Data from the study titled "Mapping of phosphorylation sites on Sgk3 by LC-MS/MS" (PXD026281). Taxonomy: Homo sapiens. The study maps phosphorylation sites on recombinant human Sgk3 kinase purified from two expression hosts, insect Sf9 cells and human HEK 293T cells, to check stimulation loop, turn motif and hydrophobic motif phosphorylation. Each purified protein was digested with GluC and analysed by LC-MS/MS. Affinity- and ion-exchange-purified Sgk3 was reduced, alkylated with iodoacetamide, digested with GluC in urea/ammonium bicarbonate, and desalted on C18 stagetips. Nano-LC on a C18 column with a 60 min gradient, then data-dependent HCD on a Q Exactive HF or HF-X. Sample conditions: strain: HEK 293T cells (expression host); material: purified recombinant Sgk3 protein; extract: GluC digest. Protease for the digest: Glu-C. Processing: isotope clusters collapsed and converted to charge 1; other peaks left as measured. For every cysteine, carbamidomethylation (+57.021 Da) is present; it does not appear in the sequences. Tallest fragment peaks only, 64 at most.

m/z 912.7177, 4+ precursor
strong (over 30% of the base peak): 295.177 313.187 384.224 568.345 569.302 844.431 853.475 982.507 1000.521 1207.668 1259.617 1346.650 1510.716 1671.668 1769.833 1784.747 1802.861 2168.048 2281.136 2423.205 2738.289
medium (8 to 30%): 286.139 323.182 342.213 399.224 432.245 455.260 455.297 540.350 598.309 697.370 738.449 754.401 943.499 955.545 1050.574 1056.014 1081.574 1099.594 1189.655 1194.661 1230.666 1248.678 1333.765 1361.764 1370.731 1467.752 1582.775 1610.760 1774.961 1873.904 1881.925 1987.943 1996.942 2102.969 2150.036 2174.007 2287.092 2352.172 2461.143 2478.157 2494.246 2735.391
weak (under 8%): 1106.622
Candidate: SYAKALRM(ox)LPTIIADNAGYDSADLVAQLRAAHSE
Estimated confidence: 0.90
Other candidates: none in contention
Formula: C158H255N45O52S
Precursor error: +0.1 ppm
Bond coverage: 13 of 33
Species: Homo sapiens
Order not shown by the fragments: S1-L9, P10-T11, G18-Y19, S21-D23, A26-E34
Peak assignments: 943.499 b18-NH3 2+, 982.507 y9, 1050.574 b9, 1081.574 y10, 1194.661 y11, 1230.666 b11-H2O, 1248.678 b11, 1333.765 a12, 1361.764 b12, 1467.752 y14, 1582.775 y15, 1774.961 b16, 1802.861 y17, 1873.904 y18, 1987.943 y19, 2102.969 y20, 2174.007 y21, 2287.092 y22